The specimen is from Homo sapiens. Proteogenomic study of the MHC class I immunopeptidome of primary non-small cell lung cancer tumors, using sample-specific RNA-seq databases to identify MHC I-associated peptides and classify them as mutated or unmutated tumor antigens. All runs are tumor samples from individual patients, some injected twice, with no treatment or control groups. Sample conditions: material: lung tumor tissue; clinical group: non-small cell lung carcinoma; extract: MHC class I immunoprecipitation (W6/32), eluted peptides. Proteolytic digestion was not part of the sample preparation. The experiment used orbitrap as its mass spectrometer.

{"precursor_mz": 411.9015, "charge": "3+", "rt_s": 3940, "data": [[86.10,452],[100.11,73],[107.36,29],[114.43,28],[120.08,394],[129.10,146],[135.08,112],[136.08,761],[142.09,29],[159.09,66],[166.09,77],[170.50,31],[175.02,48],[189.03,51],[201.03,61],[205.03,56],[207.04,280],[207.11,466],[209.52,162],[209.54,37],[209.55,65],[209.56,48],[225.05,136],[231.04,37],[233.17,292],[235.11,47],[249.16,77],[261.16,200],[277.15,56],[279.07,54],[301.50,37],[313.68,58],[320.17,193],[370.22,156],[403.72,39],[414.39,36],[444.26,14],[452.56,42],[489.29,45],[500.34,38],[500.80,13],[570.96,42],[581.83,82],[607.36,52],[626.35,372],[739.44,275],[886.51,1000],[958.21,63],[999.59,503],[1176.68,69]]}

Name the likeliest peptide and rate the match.
AYIFIHRKW
Conf.: 99%
Also possible: none

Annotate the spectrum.
489.29 [y3]; 626.35 [y4]; 313.68 [y4 2+]; 739.44 [y5]; 370.22 [y5 2+]; 886.51 [y6]; 999.59 [y7]; 581.83 [y8 2+]; 235.11 [b2]; 207.11 [a2]; 233.17 [internal IF-CO]; 249.16 [internal YI-CO]; 261.16 [internal IF]; 277.15 [internal YI]; 86.10 [imm. L/I]; 120.08 [imm. F]; 136.08 [imm. Y]; 159.09 [imm. W]

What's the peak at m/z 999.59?
m/z 999.59, ion y7, the last 7 residues (IFIHRKW), charge 1+.

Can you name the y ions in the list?
y3, y4, y5, y6, y7 and y8.

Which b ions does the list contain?
b2.

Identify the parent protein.
Lysocardiolipin acyltransferase 1 (LCLAT1, Q6UWP7), residues 167 to 175.